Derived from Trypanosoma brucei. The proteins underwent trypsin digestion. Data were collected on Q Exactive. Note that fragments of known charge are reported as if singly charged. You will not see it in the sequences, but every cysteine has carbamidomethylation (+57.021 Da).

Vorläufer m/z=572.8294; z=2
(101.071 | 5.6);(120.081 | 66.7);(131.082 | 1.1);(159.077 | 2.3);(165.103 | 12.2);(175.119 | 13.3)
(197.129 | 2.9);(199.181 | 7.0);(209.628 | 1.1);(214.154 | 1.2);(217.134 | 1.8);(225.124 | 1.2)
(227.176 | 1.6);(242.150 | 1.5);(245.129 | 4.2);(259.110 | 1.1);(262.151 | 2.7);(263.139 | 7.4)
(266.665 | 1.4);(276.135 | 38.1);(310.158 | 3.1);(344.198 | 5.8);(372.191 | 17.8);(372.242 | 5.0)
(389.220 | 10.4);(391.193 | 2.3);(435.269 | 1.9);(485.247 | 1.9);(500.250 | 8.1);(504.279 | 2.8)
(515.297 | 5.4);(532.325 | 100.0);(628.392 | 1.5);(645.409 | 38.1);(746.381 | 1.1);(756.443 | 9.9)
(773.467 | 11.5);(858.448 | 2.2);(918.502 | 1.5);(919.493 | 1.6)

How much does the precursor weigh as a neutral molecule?
Taking the proton mass 1.00728 off the m/z and then multiplying by 2 gives 1143.644 Da.

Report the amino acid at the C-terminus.
It is arginine (R).

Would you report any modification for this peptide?
Yes, the peptide is modified: cyclisation to pyroglutamate on the N-terminus.

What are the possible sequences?
(-17.03)-QLFQLPFIR
ID confidence: 0.99
Close rivals: none

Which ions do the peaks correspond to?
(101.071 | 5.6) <Imm-Q>;(120.081 | 66.7) <Imm-F>;(131.082 | 1.1) <n/a>;(159.077 | 2.3) <n/a>;(165.103 | 12.2) <n/a>;(175.119 | 13.3) <y1>
(197.129 | 2.9) <a2>;(199.181 | 7.0) <n/a>;(209.628 | 1.1) <n/a>;(214.154 | 1.2) <int QL-CO>;(217.134 | 1.8) <int PF-CO>;(225.124 | 1.2) <b2>
(227.176 | 1.6) <n/a>;(242.150 | 1.5) <int QL>;(245.129 | 4.2) <int PF>;(259.110 | 1.1) <n/a>;(262.151 | 2.7) <n/a>;(263.139 | 7.4) <n/a>
(266.665 | 1.4) <y4 2+>;(276.135 | 38.1) <int FQ>;(310.158 | 3.1) <n/a>;(344.198 | 5.8) <a3>;(372.191 | 17.8) <b3>;(372.242 | 5.0) <n/a>
(389.220 | 10.4) <int LFQ>;(391.193 | 2.3) <n/a>;(435.269 | 1.9) <y3>;(485.247 | 1.9) <n/a>;(500.250 | 8.1) <b4>;(504.279 | 2.8) <n/a>
(515.297 | 5.4) <y4-NH3>;(532.325 | 100.0) <y4>;(628.392 | 1.5) <n/a>;(645.409 | 38.1) <y5>;(746.381 | 1.1) <n/a>;(756.443 | 9.9) <y6-NH3>
(773.467 | 11.5) <y6>;(858.448 | 2.2) <n/a>;(918.502 | 1.5) <n/a>;(919.493 | 1.6) <n/a>

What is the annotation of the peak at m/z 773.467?
m/z 773.467 is y6: the last 6 residues (QLPFIR), charge 1+.

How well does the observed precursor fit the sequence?
Calc. m/z 572.8293, error +0.2 ppm.

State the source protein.
non-specific serine/threonine protein kinase (Tb04.24M18.60, Q580Q4), residues 292 to 300.